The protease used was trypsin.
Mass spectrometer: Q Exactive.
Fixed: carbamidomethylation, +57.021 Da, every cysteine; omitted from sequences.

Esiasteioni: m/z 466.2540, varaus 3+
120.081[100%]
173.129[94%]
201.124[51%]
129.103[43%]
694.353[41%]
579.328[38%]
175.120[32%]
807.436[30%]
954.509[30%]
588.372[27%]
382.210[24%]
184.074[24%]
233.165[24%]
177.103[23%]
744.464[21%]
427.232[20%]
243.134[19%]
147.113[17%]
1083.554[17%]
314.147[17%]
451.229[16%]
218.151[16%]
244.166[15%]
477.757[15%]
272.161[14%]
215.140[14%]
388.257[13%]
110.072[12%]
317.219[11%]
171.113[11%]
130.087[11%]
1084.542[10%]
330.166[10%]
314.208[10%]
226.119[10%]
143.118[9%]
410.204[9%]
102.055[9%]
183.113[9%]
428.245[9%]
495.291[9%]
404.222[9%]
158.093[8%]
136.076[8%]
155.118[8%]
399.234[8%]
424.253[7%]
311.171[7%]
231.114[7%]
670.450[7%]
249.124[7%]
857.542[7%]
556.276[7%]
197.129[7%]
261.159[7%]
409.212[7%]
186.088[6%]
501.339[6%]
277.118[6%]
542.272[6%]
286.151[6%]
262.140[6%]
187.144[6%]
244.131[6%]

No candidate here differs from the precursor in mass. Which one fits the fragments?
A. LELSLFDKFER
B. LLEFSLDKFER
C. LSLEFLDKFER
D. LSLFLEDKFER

C; LSLEFLDKFER.

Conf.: high
Fragment matches:
ion	m/z
y1	175.12
y3	451.23
y3(2+)	226.12
y4	579.33
y5	694.35
y6	807.44
y6(2+)	404.22
y7	954.51
y7(2+)	477.76
y8	1083.55
y8(2+)	542.27
b2	201.12
b3	314.21
y1-17	158.09
y2-18	286.15
b2-18	183.11
a2	173.13
int LE-28	215.14
int FL-28	233.17
int LE	243.13
int DK	244.13
int EF-28	249.12
int FL	261.16
int EF	277.12
int SLE	330.17
Imm-E	102.06
Imm-F	120.08